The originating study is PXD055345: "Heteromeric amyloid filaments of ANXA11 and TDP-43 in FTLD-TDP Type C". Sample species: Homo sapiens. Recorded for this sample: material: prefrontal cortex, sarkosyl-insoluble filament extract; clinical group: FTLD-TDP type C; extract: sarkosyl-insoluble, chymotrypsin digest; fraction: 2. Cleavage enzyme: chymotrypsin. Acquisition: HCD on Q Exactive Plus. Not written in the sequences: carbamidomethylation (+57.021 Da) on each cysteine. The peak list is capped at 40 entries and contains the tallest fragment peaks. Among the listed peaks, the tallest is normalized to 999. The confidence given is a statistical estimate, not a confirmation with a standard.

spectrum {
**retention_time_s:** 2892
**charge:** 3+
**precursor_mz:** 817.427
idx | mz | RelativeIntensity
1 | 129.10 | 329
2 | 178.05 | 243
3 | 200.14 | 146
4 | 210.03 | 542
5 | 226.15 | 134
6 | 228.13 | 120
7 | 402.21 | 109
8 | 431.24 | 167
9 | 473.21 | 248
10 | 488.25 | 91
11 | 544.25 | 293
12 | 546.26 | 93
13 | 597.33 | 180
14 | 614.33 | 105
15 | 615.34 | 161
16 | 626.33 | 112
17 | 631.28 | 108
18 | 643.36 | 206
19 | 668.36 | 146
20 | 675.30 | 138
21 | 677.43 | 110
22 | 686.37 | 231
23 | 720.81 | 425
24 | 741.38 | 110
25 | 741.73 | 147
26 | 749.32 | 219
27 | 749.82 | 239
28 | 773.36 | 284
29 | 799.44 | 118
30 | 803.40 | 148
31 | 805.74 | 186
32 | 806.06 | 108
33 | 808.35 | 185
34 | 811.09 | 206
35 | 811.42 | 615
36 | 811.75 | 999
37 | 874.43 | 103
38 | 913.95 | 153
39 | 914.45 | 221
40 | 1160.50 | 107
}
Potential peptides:
1) EVLGPKPALPAGTEDTAKEDAANR | 0.90
Modifications: none | Monoisotopic mass: 2449.2449 Da | Taxon: Bos taurus | Precursor neutral mass: 2449.259 Da | Peptide ends: one end was not made by the enzyme
Assignments: 811.75: prec-NH3³⁺, 811.42: prec-H2O³⁺, 773.36: y15²⁺, 914.45: y18²⁺ 13C, 431.24: y4, 913.95: y18²⁺, 803.40: y7, 675.30: y6, 402.21: y7²⁺, 874.43: y8, 546.26: y5, 488.25: y9²⁺